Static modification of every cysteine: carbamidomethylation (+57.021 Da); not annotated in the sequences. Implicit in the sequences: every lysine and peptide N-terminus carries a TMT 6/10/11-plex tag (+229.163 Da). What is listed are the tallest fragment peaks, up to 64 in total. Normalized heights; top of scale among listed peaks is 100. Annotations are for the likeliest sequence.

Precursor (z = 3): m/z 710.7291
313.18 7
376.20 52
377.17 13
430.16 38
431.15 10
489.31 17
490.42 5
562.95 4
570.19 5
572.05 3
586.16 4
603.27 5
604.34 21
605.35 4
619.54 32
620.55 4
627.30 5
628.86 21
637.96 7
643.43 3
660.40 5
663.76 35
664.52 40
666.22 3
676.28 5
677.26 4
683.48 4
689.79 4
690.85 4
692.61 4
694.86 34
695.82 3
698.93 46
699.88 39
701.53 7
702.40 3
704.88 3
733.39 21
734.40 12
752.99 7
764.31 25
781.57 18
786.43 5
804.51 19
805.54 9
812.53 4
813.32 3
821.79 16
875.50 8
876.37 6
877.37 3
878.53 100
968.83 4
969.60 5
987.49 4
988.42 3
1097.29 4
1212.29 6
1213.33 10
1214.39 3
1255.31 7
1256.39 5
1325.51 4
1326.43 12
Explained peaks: y(1) +K 376.20 | y(2) +L 489.31 | y(3) +D 604.34 | y(4) +E 733.39 | y(5) +A 804.51 | y(6) +A 875.50 | y(11)++ 689.79 | b(2) +SI 430.16 | b(12)++ 663.76 | b(14)++ +AE 764.31 | b(15)++ +D 821.79 | y(5)-H2O 786.43 | b(11)-H2O++ 619.54 | y(1) isotope 377.17 | b(2) isotope 431.15 | y(2) isotope 490.42 | y(3) isotope 605.35 | y(5) isotope 805.54
ID: SIPGPADSSTLAAEDLK, 99%
Precursor mass error: +1.6 ppm
Bond coverage: 8 of 16
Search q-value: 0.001
Source protein: E3 ubiquitin-protein ligase TTC3 (Ttc3, O88196)
Position in protein: 1228-1244

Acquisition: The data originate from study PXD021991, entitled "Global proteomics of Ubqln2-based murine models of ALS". Species listed for the study: Homo sapiens and Mus musculus. Urea lysis, reduction/alkylation, methanol-chloroform precipitation, LysC/trypsin digestion, TMT10-plex labelling, basic-pH reversed-phase fractionation (12 fractions), nanoLC C18 with SPS-MS3 on an Orbitrap Fusion. Protein digestion was performed with trypsin. Which fragmentation method? CID. Fragments were measured at unit resolution, so match them within 0.5 m/z.